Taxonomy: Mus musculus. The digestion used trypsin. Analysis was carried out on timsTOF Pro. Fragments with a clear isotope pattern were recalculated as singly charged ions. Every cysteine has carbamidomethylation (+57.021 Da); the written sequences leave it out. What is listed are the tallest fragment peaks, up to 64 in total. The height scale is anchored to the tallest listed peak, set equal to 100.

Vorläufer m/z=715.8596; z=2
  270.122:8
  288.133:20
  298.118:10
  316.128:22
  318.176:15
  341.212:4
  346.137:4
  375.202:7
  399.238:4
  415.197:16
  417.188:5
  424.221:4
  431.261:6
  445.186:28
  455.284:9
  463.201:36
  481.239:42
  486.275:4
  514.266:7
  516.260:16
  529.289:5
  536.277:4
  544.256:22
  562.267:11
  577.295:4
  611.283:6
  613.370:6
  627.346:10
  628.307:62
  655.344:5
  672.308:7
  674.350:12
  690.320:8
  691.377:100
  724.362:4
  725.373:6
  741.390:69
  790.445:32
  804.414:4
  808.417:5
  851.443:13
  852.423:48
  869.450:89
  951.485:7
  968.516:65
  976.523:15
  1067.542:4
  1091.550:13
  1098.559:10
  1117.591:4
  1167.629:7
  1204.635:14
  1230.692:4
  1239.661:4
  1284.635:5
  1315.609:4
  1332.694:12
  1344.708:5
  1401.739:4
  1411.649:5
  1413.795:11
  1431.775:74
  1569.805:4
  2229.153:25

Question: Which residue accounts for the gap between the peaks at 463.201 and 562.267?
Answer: Gap: 99.066 | Match: valine (V) | Residue mass: 99.068

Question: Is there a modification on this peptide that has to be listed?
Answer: No.

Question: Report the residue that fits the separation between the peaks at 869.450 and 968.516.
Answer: Spacing 99.066 -> valine (V), residue mass 99.068.

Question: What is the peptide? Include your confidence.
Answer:
* EWFVQLFYNGK | confident

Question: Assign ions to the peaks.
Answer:
- y3, 318.176
- y4, 481.239
- y5, 628.307
- y6, 741.390
- y7, 869.450
- y8, 968.516
- b2, 316.128
- b3, 463.201
- b4, 562.267
- b5, 690.320
- y5-NH3, 611.283
- y6-NH3, 724.362
- y7-NH3, 852.423
- y8-NH3, 951.485
- y9-NH3, 1098.559
- y10-NH3, 1284.635
- b2-H2O, 298.118
- b3-H2O, 445.186
- b4-H2O, 544.256
- b5-H2O, 672.308
- a2, 288.133
- internal FVQ, 375.202
- internal LFY, 424.221